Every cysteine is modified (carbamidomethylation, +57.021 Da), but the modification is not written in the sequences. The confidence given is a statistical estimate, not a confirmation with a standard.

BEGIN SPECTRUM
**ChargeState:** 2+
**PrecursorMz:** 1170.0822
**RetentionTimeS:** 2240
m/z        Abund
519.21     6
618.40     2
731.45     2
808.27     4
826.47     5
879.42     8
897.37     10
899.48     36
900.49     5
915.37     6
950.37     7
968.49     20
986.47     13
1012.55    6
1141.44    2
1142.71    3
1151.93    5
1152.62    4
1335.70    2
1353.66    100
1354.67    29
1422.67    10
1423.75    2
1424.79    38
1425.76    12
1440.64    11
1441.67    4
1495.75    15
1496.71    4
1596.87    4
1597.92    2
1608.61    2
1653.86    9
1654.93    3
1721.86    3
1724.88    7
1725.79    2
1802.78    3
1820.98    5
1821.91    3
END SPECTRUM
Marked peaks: [(519.21, "y5"), (618.40, "y6"), (731.45, "y7"), (899.48, "y9"), (1012.55, "y10"), (1353.66, "y13"), (1424.79, "y14"), (1495.75, "y15"), (1596.87, "y16"), (1653.86, "y17"), (1724.88, "y18"), (915.37, "b9"), (986.47, "b10"), (1440.64, "b14"), (1608.61, "b16"), (1721.86, "b17"), (1820.98, "b18"), (1335.70, "y13-H2O"), (826.47, "b8-H2O"), (897.37, "b9-H2O"), (968.49, "b10-H2O"), (1422.67, "b14-H2O"), (1802.78, "b18-H2O"), (900.49, "y9 isotope"), (1354.67, "y13 isotope"), (1423.75, "b14-H2O isotope"), (1425.76, "y14 isotope"), (1441.67, "b14 isotope"), (1496.71, "y15 isotope"), (1597.92, "y16 isotope"), (1654.93, "y17 isotope"), (1725.79, "y18 isotope"), (1821.91, "b18 isotope")]
Candidate peptides:
* EIGWEAGTAAPDEIPALVAADSR, probability 99%
Chemical formula: C102H159N27O36; Calculated monoisotopic mass: 2338.1441 Da; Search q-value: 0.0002; Source protein: ESX-3 secretion system protein EccE3 (eccE3, P9WJE5); Residues: 173-195; Observed mass: 2338.150 Da; Residues the ladder does not order: E1-E5, P11-E13, P15-A16, A19-R23

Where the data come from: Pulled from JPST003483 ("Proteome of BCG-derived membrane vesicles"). Taxonomy: Mycobacterium tuberculosis variant bovis BCG. Sample details: strain: BCG; material: membrane vesicles; extract: SDS-PAGE in-gel tryptic digest. For digestion, trypsin was used. The spectra were recorded on LTQ Orbitrap Velos Pro. MS2 resolution: low (0.5 m/z tolerance).